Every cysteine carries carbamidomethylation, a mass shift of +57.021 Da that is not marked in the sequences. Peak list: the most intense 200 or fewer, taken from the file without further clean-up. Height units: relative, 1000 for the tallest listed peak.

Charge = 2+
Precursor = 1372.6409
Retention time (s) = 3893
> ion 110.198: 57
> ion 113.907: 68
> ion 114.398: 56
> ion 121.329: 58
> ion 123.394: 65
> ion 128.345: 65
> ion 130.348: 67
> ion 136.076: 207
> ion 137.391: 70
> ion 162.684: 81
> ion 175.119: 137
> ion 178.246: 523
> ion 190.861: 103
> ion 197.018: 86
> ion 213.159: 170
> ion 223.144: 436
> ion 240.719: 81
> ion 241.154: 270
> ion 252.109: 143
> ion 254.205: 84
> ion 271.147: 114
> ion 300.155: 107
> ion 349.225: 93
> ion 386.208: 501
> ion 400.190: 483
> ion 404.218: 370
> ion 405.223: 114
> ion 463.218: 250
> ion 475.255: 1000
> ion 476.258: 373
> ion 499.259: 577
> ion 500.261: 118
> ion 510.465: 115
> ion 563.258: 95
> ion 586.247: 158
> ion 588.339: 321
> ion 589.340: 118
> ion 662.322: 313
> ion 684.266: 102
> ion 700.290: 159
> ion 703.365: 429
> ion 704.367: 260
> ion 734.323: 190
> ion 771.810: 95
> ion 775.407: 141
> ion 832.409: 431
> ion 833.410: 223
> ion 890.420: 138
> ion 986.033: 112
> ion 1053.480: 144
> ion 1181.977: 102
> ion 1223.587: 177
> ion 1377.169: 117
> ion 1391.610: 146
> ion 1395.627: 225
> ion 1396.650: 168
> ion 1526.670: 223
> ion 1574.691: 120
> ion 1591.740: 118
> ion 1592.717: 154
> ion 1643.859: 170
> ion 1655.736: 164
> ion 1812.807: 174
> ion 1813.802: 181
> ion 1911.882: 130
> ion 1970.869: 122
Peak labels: y1 (175.119); y6 (734.323); y8 (890.420); y9 (1053.480); y11 (1223.587); y13 (1395.627); y14 (1526.670); y15 (1655.736); b2 (271.147); b3 (400.190); b4 (499.259); b5 (662.322); b6 (775.407); b17 (1911.882); imm Y (136.076); b4 13C (500.261)
Rank 1: (+26.02)-IMEVYLNSIEMGDGIYGVQACAER (confidence 0.90)
Theoretical neutral mass: 2743.2656 Da
Precursor mass error: +0.6 ppm
Matched intensity: 27%
Backbone bonds with an ion: 14 of 23
Neutral mass: 2743.267 Da
Order not fixed by the main ion series: I1-M2, N7-I9, G12-D13, G14-I15, Q19-E23

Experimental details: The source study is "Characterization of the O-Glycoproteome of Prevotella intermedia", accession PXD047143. Origin (species): Prevotella intermedia ATCC 25611 = DSM 20706. Recorded for this sample: strain: ATCC 25611. Digestion: trypsin. Source instrument: Orbitrap Fusion Lumos.